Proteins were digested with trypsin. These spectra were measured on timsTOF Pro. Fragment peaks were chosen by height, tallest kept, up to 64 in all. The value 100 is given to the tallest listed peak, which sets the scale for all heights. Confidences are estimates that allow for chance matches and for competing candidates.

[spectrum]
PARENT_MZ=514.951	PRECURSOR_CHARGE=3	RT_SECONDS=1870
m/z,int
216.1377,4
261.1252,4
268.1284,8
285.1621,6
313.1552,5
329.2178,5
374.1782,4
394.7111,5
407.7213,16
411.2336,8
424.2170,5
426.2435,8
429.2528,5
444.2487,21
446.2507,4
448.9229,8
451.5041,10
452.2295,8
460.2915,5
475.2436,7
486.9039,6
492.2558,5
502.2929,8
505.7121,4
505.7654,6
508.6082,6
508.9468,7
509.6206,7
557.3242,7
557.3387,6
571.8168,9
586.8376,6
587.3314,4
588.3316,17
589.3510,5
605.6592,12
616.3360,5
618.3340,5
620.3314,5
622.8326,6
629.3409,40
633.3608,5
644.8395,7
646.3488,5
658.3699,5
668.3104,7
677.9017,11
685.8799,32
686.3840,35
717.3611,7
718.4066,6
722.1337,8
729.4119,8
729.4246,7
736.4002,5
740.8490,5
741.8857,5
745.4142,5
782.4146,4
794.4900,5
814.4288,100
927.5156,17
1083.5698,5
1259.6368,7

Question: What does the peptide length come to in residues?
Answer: It has 15 residues.

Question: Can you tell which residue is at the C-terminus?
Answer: K, lysine.

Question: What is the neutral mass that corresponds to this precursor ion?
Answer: 1541.831 Da, which is the difference m/z − 1.00728 multiplied by 3.

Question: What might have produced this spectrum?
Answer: ATIDSKIPEGALAEK
Match confidence: near certain
Also possible: n/a

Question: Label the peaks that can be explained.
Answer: y6 (588.3316), y8 (814.4288), y8^2+ (407.7213), y9 (927.5156), y11^2+ (571.8168), y12^2+ (629.3409), y13^2+ (685.8799), y14^2+ (736.4002), b6 (616.3360), b7 (729.4119), b11 (1083.5698), y12-H2O^2+ (620.3314), prec-H2O^3+ (508.9468), internal SKI (329.2178), internal IDSK (444.2487), y13^2+ iso1 (686.3840)

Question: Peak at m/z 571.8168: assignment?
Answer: You are looking at y11^2+ at m/z 571.8168, which corresponds to the last 11 residues (SKIPEGALAEK), charge 2+.

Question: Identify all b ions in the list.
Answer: b6, b7 and b11.

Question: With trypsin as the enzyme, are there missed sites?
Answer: Uncut after K6; total 1.

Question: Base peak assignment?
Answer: The ion y8 accounts for m/z 814.4288: the last 8 residues (PEGALAEK), charge 1+.